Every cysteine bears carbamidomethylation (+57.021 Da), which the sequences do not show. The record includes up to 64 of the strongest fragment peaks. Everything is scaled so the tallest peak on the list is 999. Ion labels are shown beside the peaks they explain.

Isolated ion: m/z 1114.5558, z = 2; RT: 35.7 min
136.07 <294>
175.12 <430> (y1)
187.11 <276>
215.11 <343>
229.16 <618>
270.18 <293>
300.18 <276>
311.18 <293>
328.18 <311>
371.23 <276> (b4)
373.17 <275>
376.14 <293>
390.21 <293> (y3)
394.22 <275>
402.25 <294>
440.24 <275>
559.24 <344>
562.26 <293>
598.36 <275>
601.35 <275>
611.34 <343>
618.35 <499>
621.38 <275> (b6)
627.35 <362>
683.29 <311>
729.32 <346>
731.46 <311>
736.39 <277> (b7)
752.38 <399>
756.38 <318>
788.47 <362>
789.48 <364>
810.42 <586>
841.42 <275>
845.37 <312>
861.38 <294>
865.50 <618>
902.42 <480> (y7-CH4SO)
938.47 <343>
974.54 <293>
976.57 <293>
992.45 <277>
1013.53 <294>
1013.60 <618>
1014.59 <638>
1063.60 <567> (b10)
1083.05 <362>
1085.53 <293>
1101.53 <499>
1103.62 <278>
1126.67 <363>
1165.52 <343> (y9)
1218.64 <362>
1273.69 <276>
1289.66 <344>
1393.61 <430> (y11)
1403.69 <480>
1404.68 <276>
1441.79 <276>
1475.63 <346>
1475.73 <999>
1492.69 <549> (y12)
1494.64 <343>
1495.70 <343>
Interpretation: GLVTLHDVLDAQWQM[Oxidation]DNTR (0.90)
Modified residues: oxidation on M15
Explained intensity: 17%
Backbone bonds with an ion: 7 of 18
Neutral mass: 2227.097 Da
Order not fixed by the main ion series: G1-T4, L5-H6, L9-D10, A11-D16, N17-T18

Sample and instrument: Cleaved with trypsin.